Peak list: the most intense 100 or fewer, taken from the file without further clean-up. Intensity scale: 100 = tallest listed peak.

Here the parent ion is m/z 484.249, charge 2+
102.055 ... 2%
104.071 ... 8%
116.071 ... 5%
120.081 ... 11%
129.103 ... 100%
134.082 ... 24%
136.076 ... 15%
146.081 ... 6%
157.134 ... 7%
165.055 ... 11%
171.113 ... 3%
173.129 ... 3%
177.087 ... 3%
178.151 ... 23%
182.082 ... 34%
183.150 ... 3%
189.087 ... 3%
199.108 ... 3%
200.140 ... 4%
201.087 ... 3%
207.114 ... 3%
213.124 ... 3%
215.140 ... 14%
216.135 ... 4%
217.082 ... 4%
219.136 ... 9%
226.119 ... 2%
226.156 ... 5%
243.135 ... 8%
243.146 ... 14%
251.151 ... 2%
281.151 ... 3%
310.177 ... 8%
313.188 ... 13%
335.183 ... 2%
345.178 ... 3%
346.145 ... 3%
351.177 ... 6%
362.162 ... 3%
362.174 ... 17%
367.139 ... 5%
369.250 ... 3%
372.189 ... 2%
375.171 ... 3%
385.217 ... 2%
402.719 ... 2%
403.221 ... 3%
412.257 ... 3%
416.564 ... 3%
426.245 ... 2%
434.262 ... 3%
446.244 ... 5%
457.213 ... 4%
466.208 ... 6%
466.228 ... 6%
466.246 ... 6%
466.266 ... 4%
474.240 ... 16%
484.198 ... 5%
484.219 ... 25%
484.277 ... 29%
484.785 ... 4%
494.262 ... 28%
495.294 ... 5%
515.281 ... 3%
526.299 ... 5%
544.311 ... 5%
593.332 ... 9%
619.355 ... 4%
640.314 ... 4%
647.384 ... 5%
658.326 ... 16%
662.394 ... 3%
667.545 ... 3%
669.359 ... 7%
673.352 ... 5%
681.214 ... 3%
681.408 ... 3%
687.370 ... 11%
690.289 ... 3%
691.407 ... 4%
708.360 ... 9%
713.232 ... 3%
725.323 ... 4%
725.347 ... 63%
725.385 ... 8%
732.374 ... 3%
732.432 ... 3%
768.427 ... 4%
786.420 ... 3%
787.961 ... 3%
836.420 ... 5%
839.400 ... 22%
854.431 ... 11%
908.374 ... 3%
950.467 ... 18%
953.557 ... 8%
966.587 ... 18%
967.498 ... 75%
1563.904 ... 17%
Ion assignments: {"182.082": "y1+ +Y", "310.177": "y2+ +K", "494.262": "y4+ +PS", "593.332": "y5+ +V", "708.360": "y6+ +D", "839.400": "y7+ +M", "375.171": "b3+ +KMD", "474.240": "b4+ +V", "658.326": "b6+ +PS", "786.420": "b7+ +K", "457.213": "b4-NH3+", "640.314": "b6-H2O+", "446.244": "a4+", "967.498": "precursor+", "136.076": "Imm-Y"}
Peptide matches:
#1 KMDVPSKY 0.99
Monoisotopic mass: 966.4845 Da
Bond coverage: 6 of 7
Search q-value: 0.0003
Source protein: Polycomb group RING finger protein 2 (PCGF2, P35227)
Measured neutral mass: 966.483 Da
Order taken from the database: P5-S6

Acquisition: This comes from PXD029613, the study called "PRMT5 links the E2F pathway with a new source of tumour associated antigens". The origin of the sample is Homo sapiens. No protease was used to prepare these peptides. The instrument in this experiment was Orbitrap Fusion Lumos.